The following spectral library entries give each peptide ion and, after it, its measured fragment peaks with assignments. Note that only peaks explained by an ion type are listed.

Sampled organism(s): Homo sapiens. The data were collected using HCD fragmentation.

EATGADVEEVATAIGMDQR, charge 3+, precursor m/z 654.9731
(102.06) 113 a1
(173.09) 286 a2
(175.12) 94 y1
(201.09) 81 b2
(303.18) 612 y2
(341.14) 147 b4-H2O
(345.14) 95 int TGAD
(545.23) 80 b6
(606.27) 999 y5
(719.35) 582 y6
(790.38) 281 y7
(891.43) 250 y8
(902.38) 116 b9
(944.45) 95 y9-H2O
(962.47) 119 y9
Confidence in the match: 99%